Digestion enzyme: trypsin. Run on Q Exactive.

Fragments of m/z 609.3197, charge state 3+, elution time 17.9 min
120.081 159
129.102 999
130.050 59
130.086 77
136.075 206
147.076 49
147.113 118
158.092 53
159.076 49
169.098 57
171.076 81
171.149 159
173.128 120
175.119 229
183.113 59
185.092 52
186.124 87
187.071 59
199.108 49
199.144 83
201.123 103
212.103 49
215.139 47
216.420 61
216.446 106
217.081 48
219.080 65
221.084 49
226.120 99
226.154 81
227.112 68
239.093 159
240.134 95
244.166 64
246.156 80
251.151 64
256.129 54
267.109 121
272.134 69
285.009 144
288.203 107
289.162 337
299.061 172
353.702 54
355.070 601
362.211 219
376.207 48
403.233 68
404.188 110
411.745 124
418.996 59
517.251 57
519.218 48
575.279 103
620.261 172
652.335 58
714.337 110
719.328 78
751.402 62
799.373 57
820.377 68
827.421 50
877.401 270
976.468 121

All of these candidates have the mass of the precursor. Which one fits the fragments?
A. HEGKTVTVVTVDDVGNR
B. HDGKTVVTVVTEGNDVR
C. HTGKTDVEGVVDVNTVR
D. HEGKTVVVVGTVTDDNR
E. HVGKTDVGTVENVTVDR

D - HEGKTVVVVGTVTDDNR. Totals of matched b and y ions: 4 for A, 1 for B, 1 for C, 13 for D and 2 for E.

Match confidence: very strong, 99%
Annotated peaks: y2 at 289.162, y8 at 877.401, y1 at 175.119, y5 at 620.261, y9 at 976.468, b2 at 267.109, y3 at 404.188, y6 at 719.328, y2-NH3 at 272.134, y7 at 820.377, b7 at 751.402, b6 at 652.335, y1-NH3 at 158.092, y4 at 519.218, b7²⁺ at 376.207